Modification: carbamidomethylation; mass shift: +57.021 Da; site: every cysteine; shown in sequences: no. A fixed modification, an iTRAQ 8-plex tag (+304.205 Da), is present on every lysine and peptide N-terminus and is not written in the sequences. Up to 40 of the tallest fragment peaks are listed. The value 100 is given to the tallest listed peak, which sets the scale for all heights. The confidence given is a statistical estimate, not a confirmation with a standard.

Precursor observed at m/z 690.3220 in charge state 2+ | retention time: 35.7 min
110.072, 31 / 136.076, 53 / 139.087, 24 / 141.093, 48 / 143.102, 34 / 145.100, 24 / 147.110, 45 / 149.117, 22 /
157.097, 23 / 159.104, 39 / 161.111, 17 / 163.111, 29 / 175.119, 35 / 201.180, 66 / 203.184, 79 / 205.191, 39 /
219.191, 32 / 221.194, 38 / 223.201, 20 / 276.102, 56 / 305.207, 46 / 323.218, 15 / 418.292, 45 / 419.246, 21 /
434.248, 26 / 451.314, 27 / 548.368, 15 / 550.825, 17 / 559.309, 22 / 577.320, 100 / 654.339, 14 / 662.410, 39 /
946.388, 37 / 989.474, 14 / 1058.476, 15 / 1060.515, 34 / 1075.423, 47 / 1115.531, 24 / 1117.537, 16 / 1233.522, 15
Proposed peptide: no peptide assigned
Observed mass: 1378.629 Da

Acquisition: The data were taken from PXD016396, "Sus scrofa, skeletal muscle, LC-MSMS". The origin of the sample is Sus scrofa domesticus. Muscle lysed in SDS/urea buffer with PMSF, reduced with TCEP, alkylated with iodoacetamide, trypsin digested, iTRAQ 8-plex labelled, pooled and fractionated; nano-LC-MS/MS on an Orbitrap instrument. The proteins had been digested by trypsin. MS2 spectra: HCD, acquired on Orbitrap Fusion.